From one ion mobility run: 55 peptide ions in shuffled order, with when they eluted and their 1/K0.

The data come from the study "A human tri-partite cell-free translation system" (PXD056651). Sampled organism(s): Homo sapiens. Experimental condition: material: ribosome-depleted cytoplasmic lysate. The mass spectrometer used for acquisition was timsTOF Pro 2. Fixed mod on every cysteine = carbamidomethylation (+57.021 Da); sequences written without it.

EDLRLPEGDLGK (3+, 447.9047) RT 52.9 min; 1/K0 = 0.735
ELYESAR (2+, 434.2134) RT 18.5 min; 1/K0 = 0.801
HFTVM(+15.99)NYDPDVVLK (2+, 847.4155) RT 65.6 min; 1/K0 = 1.074
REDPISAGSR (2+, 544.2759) RT 13.5 min; 1/K0 = 0.827
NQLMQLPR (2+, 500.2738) RT 51.9 min; 1/K0 = 0.838
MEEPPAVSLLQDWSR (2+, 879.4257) RT 103.2 min; 1/K0 = 1.071
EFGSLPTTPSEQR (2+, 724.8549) RT 51.3 min; 1/K0 = 0.994
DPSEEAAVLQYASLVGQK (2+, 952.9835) RT 94.2 min; 1/K0 = 1.123
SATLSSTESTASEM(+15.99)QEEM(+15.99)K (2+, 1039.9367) RT 24.7 min; 1/K0 = 1.129
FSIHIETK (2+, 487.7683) RT 44.6 min; 1/K0 = 0.837
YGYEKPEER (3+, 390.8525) RT 14.3 min; 1/K0 = 0.738
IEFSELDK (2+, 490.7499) RT 52.3 min; 1/K0 = 0.816
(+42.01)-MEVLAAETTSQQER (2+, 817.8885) RT 83.2 min; 1/K0 = 1.089
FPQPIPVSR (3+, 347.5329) RT 37.3 min; 1/K0 = 0.694
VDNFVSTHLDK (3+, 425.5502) RT 39.9 min; 1/K0 = 0.740
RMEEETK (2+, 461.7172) RT 5.7 min; 1/K0 = 0.792
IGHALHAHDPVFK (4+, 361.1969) RT 23.2 min; 1/K0 = 0.713
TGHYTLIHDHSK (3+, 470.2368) RT 11.6 min; 1/K0 = 0.743
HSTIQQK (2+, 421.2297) RT 2.8 min; 1/K0 = 0.755
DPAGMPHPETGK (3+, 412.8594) RT 22.4 min; 1/K0 = 0.727
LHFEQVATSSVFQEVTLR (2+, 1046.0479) RT 86.0 min; 1/K0 = 1.202
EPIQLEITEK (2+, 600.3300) RT 59.7 min; 1/K0 = 0.896
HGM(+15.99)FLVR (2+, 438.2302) RT 26.3 min; 1/K0 = 0.768
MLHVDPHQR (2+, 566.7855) RT 17.3 min; 1/K0 = 0.897
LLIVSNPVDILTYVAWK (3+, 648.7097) RT 105.5 min; 1/K0 = 0.910
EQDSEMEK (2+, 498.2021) RT 9.0 min; 1/K0 = 0.823
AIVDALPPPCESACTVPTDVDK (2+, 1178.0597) RT 74.6 min; 1/K0 = 1.270
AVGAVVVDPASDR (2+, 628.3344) RT 46.7 min; 1/K0 = 0.906
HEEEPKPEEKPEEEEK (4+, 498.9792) RT 9.7 min; 1/K0 = 0.820
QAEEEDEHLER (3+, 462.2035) RT 13.3 min; 1/K0 = 0.780
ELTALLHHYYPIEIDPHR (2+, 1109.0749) RT 77.2 min; 1/K0 = 1.226
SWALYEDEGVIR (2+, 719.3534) RT 74.6 min; 1/K0 = 0.994
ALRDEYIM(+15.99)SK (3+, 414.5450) RT 24.0 min; 1/K0 = 0.693
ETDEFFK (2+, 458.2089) RT 41.3 min; 1/K0 = 0.796
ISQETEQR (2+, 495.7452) RT 9.0 min; 1/K0 = 0.797
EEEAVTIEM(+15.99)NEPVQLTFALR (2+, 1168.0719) RT 95.6 min; 1/K0 = 1.228
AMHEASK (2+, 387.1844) RT 0.5 min; 1/K0 = 0.724
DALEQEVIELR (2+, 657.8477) RT 76.5 min; 1/K0 = 0.935
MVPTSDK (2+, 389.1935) RT 11.7 min; 1/K0 = 0.726
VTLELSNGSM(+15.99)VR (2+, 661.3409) RT 72.8 min; 1/K0 = 1.000
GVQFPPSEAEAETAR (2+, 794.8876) RT 53.0 min; 1/K0 = 1.028
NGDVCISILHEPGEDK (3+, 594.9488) RT 58.7 min; 1/K0 = 0.843
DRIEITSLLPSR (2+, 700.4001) RT 76.0 min; 1/K0 = 0.984
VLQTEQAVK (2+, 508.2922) RT 20.2 min; 1/K0 = 0.833
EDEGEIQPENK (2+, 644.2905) RT 17.2 min; 1/K0 = 0.889
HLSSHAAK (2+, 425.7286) RT 0.5 min; 1/K0 = 0.774
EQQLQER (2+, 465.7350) RT 10.1 min; 1/K0 = 0.798
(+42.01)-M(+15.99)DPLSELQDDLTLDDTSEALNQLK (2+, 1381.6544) RT 105.3 min; 1/K0 = 1.377
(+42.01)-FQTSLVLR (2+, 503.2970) RT 51.3 min; 1/K0 = 0.834
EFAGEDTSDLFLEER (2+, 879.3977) RT 77.4 min; 1/K0 = 1.079
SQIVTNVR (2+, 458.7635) RT 23.5 min; 1/K0 = 0.810
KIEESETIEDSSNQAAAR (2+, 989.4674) RT 25.4 min; 1/K0 = 1.111
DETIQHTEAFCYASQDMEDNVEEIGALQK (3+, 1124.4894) RT 87.3 min; 1/K0 = 1.094
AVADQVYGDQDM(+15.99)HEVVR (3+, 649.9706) RT 36.9 min; 1/K0 = 0.897
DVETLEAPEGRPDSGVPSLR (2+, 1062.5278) RT 62.3 min; 1/K0 = 1.178